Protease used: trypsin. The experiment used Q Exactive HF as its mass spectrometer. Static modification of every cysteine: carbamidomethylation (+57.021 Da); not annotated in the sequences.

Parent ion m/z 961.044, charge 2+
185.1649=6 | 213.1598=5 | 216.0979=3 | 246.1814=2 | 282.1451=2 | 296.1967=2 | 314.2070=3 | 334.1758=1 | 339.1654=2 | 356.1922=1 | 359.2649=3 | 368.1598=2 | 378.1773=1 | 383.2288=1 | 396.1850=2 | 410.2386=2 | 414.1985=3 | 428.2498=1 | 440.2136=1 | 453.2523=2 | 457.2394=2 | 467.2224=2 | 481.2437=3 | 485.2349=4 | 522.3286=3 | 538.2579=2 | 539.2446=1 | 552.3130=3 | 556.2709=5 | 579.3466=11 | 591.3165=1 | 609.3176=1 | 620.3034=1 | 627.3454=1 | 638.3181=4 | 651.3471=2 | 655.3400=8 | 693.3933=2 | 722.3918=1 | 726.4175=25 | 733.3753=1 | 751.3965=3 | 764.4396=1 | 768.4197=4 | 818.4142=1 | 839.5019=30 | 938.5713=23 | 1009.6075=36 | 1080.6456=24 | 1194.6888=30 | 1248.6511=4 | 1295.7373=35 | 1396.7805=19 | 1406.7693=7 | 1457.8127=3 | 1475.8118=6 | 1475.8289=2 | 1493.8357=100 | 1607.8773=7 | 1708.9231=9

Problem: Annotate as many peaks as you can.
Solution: 246.1814 -> y2 +VK; 359.2649 -> y3 +L; 522.3286 -> y4 +Y; 579.3466 -> y5 +G; 726.4175 -> y6 +F; 839.5019 -> y7 +I; 938.5713 -> y8 +V; 1009.6075 -> y9 +A; 1080.6456 -> y10 +A; 1194.6888 -> y11 +N; 1295.7373 -> y12 +T; 1396.7805 -> y13 +T; 1493.8357 -> y14 +P; 1607.8773 -> y15 +N; 1708.9231 -> y16 +T; 213.1598 -> b2 +VI; 314.2070 -> b3 +T; 428.2498 -> b4 +N; 1475.8289 -> y14-18; 296.1967 -> b3-18; 410.2386 -> b4-18; 609.3176 -> b6-17; 185.1649 -> a2; 216.0979 -> int. TN; 334.1758 -> int. GYL; 356.1922 -> int. NAAV; 368.1598 -> int. FGY; 414.1985 -> int. TNPT; 481.2437 -> int. IFGY; 485.2349 -> int. PTTNA; 556.2709 -> int. PTTNAA

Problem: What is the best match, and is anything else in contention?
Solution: VITNPTTNAAVIFGYLVK
Probability: 0.99

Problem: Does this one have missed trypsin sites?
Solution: No site was missed.